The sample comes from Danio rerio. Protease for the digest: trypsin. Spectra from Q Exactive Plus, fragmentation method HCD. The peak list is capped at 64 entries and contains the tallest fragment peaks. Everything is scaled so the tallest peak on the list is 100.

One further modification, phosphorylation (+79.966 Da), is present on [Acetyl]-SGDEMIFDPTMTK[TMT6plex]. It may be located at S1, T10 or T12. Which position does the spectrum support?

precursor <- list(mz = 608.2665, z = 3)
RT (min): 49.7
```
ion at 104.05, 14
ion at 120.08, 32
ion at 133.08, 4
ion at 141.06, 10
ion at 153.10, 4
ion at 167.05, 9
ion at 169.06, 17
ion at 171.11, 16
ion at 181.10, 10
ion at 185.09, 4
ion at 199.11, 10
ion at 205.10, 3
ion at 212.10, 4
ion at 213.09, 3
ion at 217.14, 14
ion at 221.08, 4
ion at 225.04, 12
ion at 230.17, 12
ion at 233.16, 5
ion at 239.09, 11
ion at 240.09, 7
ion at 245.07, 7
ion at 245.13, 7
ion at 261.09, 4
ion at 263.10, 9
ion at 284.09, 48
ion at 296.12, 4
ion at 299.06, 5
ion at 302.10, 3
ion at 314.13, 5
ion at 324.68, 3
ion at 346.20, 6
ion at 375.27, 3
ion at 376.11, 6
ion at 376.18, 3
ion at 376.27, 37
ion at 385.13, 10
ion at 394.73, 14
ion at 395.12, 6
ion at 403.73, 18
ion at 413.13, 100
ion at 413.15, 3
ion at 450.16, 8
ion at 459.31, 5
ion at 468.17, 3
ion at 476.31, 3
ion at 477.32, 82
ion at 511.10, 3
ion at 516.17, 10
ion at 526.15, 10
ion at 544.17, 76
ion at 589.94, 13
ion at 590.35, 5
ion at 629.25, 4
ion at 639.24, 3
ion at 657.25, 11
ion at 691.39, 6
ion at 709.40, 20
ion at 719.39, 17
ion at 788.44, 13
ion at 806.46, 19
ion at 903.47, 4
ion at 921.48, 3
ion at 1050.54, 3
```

S1, not T10, is consistent with y5²⁺ at 403.73, y4 at 709.40 and y5 at 806.46. For y2 at 477.32, y4 at 709.40 and y5 at 806.46, S1 gives a match and placement on T12 gives none. Site = S1; peptide = [Acetyl]-S[Phospho]GDEMIFDPTMTK[TMT6plex].

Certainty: 99%
Peak annotations:
- 413.13: b4-H3PO4
- 477.32: y2
- 544.17: b5-H3PO4
- 284.09: b3-H3PO4
- 376.27: y1
- 120.08: imm F
- 709.40: y4
- 806.46: y5
- 403.73: y5²⁺
- 169.06: b2-H3PO4
- 171.11: internal-PT-CO
- 217.14: internal-MI-CO
- 104.05: imm M
- 394.73: y5-H2O²⁺
- 788.44: y5-H2O
- 230.17: intact tag
- 657.25: b6-H3PO4
- 199.11: internal-PT
- 181.10: internal-PT-H2O
- 263.10: internal-FD
- 245.07: internal-DE
- 245.13: internal-MI
- 376.11: internal-DEM
- 691.39: y4-H2O
- 346.20: y4-H2O²⁺
- 590.35: y3-H2O
- 314.13: internal-DPT
- 459.31: y2-H2O
- 903.47: y6-H2O
- 296.12: internal-DPT-H2O
- 261.09: internal-EM
- 185.09: internal-DP-CO
- 921.48: y6
- 376.18: internal-IFD
- 1050.54: y7-H2O
- 511.10: b4
- 213.09: internal-DP
- 302.10: internal-GDE